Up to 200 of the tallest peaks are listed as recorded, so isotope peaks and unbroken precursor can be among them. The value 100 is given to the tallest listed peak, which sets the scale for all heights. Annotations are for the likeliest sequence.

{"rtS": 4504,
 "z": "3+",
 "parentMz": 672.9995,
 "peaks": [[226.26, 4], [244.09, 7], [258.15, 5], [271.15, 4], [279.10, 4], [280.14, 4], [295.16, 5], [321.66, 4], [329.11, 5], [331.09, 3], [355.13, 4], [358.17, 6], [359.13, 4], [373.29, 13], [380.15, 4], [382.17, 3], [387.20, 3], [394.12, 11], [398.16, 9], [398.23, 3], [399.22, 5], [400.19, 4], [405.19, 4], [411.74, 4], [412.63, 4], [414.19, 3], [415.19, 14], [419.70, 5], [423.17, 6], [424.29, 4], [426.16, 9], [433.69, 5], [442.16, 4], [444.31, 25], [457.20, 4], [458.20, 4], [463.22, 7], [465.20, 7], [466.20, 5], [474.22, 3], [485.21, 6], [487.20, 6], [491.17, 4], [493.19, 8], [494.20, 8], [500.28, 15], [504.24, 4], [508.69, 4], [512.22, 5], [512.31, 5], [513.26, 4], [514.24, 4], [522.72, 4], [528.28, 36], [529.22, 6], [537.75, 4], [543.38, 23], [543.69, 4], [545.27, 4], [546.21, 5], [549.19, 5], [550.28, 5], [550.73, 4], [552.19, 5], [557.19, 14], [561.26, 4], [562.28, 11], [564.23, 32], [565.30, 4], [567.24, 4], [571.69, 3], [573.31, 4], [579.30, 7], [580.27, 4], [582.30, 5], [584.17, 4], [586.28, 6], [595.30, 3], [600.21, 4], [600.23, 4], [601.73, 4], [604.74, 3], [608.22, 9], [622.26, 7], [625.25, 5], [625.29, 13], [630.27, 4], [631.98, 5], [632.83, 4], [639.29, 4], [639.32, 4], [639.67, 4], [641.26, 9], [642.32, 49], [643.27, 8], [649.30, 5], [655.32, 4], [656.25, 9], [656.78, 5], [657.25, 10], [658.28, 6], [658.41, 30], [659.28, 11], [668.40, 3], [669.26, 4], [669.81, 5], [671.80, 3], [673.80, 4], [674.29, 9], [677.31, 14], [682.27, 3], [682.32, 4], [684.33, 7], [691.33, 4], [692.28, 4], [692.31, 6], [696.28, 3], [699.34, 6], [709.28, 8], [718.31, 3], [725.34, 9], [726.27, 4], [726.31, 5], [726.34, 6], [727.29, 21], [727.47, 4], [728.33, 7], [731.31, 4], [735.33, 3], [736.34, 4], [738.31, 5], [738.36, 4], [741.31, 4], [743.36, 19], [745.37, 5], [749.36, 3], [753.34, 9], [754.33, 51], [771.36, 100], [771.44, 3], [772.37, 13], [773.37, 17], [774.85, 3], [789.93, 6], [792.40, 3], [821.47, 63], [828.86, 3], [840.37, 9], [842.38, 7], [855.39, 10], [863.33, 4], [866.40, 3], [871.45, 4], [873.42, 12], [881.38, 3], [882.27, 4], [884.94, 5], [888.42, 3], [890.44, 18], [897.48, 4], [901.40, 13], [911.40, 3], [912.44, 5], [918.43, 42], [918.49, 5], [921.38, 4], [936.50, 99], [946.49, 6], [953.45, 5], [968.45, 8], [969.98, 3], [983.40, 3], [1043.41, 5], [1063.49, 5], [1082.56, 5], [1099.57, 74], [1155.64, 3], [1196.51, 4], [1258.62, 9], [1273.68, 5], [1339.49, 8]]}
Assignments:
b7: 771.36
y8: 936.50
y9: 1099.57
y7: 821.47
b7-NH3: 754.33
b6: 642.32
b8: 918.43
b5: 528.28
y6: 658.41
y4: 444.31
y5: 543.38
a7: 743.36
a8: 890.44
a5: 500.28
b4: 415.19
YDYD internal: 557.19
b8-NH3: 901.40
b7 M+1: 772.37
b6-NH3: 625.29
y3: 373.29
DYD internal: 394.12
b4-NH3: 398.16
FYD internal: 426.16
b7-H2O: 753.34
DYDV internal: 493.19
NE internal: 244.09
b3: 358.17
y8-H2O: 918.49
y12++: 745.37
y9++: 550.28
b9-H2O: 1063.49
INEF internal: 504.24
b6++: 321.66
YDY internal: 442.16
YD internal: 279.10
b10: 1196.51
GINE internal: 414.19
Candidate sequences: {"KNDGINEFYDYDVALIK": "99%"}
Molecular formula: C92H137N21O30; Observed mass: 2015.977 Da; Stretches of unproven order: K1-D3, L15-K17

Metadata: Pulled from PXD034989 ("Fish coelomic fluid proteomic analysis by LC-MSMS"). Cleaved with trypsin. Instrument: timsTOF Pro.